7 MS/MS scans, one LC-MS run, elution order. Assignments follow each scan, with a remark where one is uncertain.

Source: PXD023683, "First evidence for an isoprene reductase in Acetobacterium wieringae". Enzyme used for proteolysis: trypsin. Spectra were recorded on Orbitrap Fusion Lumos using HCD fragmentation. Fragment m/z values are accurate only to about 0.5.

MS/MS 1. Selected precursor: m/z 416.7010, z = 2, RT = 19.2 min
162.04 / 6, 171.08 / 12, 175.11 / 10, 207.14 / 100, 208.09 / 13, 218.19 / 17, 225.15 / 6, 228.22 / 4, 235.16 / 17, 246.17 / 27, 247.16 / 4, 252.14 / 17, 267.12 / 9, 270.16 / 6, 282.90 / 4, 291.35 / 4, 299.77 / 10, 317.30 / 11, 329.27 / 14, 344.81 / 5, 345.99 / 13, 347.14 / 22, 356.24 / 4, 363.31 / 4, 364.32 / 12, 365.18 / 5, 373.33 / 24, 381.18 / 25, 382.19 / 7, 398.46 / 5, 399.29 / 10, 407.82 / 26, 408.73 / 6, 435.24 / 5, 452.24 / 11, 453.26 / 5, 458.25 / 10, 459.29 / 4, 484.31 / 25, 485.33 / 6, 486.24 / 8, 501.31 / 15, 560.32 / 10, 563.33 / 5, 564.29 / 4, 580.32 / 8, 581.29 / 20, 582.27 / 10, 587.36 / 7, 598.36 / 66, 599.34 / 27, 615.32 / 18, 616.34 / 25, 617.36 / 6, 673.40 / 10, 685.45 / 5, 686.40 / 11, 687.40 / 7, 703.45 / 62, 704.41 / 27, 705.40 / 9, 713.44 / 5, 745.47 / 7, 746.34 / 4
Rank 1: SFNHEAK, 0.95
Formula: C36H53N11O12
Matched intensity: 49%
Residues the ladder does not order: none
Peak identities:
- 207.14: a(2)
- 218.19: y(2)
- 235.16: b(2)
- 329.27: y(3)-H2O
- 347.14: y(3)
- 373.33: y(6)++
- 407.82: prec-H2O++
- 458.25: a(4)
- 484.31: y(4)
- 485.33: y(4) isotope
- 486.24: b(4)
- 580.32: y(5)-H2O
- 581.29: y(5)-NH3
- 582.27: y(5)-NH3 isotope
- 587.36: a(5)
- 598.36: y(5)
- 599.34: y(5) isotope
- 615.32: b(5)
- 686.40: b(6)
- 745.47: y(6)
- 746.34: y(6) isotope

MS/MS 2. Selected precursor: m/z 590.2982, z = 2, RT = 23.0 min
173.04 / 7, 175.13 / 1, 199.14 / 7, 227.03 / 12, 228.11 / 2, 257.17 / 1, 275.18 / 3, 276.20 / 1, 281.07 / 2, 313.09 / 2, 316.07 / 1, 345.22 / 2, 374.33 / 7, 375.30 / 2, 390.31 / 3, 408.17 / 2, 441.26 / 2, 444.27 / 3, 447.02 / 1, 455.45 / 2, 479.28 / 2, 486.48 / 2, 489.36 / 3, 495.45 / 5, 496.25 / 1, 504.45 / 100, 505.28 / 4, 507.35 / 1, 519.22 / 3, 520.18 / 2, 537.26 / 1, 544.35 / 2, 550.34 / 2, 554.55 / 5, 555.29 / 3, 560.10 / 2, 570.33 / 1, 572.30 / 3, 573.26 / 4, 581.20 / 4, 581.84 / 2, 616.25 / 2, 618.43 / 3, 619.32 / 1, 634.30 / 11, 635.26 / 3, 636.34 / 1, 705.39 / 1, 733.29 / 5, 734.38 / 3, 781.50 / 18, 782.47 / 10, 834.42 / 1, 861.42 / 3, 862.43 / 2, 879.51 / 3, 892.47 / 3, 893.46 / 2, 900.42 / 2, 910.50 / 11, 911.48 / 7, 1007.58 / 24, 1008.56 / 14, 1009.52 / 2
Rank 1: ATPEYEDVKK, 0.99
Formula: C52H82N12O19
Matched intensity: 62%
Residues the ladder does not order: A1-T2
Peak identities:
- 173.04: b(2)
- 275.18: y(2)
- 374.33: y(3)
- 375.30: y(3) isotope
- 489.36: y(4)
- 504.45: y(8)++
- 618.43: y(5)
- 619.32: y(5) isotope
- 781.50: y(6)
- 782.47: y(6) isotope
- 892.47: y(7)-H2O
- 910.50: y(7)
- 911.48: y(7) isotope
- 1007.58: y(8)
- 1008.56: y(8) isotope

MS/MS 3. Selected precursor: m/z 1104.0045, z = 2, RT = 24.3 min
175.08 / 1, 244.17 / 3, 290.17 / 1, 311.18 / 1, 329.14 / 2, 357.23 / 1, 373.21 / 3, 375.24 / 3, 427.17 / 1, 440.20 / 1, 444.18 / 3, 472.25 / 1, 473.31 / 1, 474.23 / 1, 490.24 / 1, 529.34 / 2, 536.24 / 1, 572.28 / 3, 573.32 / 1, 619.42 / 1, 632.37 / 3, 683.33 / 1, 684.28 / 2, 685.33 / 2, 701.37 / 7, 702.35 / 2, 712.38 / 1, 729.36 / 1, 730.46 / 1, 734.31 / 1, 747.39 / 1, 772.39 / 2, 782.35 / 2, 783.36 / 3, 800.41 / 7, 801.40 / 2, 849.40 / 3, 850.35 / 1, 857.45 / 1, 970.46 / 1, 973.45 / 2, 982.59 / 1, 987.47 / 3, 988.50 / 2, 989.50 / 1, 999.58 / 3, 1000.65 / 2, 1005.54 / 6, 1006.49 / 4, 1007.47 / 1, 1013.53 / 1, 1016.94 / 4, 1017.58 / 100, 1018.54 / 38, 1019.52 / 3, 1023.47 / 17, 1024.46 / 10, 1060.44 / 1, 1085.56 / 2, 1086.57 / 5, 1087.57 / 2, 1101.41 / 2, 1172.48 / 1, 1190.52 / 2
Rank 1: unidentified

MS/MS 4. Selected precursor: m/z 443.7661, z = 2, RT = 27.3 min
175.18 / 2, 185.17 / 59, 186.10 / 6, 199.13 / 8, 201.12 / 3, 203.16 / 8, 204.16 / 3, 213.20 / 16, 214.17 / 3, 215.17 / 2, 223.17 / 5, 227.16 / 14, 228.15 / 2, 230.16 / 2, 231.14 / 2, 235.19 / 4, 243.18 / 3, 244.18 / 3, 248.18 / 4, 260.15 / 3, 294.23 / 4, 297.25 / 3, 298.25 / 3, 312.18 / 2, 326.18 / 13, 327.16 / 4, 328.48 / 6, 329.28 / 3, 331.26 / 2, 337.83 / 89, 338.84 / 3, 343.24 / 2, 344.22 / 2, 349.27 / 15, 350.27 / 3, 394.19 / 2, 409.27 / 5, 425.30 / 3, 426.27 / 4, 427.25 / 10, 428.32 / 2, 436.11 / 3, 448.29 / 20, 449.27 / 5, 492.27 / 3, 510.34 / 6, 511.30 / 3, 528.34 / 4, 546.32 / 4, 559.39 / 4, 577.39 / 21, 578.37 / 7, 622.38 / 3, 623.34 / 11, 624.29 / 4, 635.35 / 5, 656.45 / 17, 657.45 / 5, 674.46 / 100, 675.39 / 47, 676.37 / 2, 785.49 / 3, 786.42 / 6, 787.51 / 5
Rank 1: VLPEVTTK, 0.95
Formula: C40H71N9O13
Matched intensity: 66%
Residues the ladder does not order: V1-L2, T7-K8
Peak identities:
- 185.17: a(2)
- 213.20: b(2)
- 230.16: y(2)-H2O
- 248.18: y(2)
- 331.26: y(3)-H2O
- 337.83: y(6)++
- 349.27: y(3)
- 350.27: y(3) isotope
- 448.29: y(4)
- 449.27: y(4) isotope
- 559.39: y(5)-H2O
- 577.39: y(5)
- 578.37: y(5) isotope
- 656.45: y(6)-H2O
- 674.46: y(6)
- 675.39: y(6) isotope

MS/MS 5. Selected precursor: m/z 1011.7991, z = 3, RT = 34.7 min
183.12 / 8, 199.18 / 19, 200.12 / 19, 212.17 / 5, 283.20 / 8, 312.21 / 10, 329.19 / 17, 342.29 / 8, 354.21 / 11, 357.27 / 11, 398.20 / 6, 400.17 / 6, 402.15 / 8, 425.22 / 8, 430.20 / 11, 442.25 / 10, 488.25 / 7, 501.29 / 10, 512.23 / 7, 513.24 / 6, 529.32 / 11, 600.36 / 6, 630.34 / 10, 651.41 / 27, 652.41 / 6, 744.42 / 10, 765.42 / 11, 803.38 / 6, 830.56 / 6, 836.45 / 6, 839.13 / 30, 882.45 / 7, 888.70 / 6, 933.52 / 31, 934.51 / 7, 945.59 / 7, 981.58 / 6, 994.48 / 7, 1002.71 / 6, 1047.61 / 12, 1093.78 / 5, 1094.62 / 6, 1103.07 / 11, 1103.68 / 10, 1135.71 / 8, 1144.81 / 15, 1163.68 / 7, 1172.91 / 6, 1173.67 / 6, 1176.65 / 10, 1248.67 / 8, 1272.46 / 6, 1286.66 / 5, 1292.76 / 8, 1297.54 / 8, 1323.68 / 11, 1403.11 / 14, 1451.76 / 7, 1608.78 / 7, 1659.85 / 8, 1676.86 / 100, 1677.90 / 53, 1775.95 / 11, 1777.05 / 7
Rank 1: no confident match

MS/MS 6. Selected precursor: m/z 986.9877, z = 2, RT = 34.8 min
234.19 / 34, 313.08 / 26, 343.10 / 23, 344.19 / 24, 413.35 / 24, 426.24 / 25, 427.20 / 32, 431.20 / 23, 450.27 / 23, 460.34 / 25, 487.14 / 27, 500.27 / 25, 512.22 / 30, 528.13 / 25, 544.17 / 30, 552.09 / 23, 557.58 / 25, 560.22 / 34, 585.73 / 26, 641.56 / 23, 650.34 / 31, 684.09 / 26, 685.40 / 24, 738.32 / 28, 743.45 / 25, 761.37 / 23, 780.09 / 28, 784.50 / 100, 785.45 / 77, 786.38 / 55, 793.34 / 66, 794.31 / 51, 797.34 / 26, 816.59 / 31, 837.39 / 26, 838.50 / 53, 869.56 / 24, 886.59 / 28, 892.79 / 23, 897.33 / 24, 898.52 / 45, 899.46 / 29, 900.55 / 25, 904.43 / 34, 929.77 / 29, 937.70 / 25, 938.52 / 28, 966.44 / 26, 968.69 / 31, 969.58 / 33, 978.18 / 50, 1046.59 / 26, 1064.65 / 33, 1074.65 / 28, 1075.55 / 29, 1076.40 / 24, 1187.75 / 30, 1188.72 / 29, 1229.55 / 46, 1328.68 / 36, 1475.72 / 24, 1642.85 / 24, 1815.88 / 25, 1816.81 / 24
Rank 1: LRPLTMADTDDVFTYSK, 0.60; else other, 0.40
Peak identities:
- 234.19: y(2)
- 500.27: b(9)++
- 738.32: y(13)-H2O++ or b(13)++
- 898.52: b(8)
- 899.46: b(8) isotope
- 978.18: prec-H2O++
- 1075.55: y(9)
- 1076.40: y(9) isotope
- 1229.55: b(11)
- 1328.68: b(12)
- 1475.72: b(13)

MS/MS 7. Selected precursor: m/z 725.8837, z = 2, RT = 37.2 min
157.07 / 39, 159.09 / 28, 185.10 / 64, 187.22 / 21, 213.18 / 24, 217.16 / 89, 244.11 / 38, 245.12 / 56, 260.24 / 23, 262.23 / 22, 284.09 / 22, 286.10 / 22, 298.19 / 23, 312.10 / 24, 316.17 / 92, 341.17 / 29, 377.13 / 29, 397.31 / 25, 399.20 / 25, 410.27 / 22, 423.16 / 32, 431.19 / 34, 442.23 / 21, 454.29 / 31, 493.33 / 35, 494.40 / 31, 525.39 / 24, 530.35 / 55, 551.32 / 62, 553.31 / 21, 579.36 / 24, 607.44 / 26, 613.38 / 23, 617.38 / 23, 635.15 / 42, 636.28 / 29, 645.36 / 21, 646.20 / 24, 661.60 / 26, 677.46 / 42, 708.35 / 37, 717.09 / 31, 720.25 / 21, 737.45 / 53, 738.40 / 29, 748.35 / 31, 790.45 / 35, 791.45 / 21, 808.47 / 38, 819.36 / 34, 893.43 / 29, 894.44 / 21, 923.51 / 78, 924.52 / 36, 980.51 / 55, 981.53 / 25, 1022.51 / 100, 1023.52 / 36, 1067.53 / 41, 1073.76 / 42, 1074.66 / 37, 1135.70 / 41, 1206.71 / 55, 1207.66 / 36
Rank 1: MIAIVDYDVGNLK, 0.99
Formula: C65H107N15O20S
Matched intensity: 38%
Residues the ladder does not order: M1-I2, G10-N11, L12-K13
Peak identities:
- 217.16: a(2)
- 245.12: b(2)
- 260.24: y(2)
- 298.19: b(3)-H2O
- 316.17: b(3)
- 431.19: y(4)
- 530.35: y(5)
- 645.36: y(6)
- 717.09: prec-H2O++
- 808.47: y(7)
- 893.43: a(8)
- 923.51: y(8)
- 924.52: y(8) isotope
- 1022.51: y(9)
- 1023.52: y(9) isotope
- 1135.70: y(10)
- 1206.71: y(11)
- 1207.66: y(11) isotope